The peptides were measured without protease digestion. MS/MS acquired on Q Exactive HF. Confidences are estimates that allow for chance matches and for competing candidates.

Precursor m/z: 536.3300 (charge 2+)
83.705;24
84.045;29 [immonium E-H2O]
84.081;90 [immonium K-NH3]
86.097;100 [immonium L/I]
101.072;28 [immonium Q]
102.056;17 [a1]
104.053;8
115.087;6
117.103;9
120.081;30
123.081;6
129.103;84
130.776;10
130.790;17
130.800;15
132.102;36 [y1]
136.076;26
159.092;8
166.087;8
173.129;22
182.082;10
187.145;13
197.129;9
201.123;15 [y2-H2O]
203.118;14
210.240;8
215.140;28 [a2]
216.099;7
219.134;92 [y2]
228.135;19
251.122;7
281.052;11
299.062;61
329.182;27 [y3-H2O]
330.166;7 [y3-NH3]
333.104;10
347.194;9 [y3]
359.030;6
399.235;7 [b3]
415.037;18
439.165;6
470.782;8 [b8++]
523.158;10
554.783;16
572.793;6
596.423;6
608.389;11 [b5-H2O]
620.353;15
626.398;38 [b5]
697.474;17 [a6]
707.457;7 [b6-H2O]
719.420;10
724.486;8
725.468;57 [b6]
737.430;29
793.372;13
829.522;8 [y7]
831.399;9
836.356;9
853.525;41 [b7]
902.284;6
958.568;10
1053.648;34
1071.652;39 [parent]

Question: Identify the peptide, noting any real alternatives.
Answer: EIRKVVQSL, confident, 99%

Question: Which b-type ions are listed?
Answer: b3, b5, b6, b7 and b8.

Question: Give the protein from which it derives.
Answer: Translin (TSN, Q15631), residues 23 to 31.

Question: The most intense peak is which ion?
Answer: The peak at m/z 86.097 belongs to immonium L/I, i.e. the immonium ion of leucine or isoleucine.

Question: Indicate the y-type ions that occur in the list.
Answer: y1, y2, y3 and y7.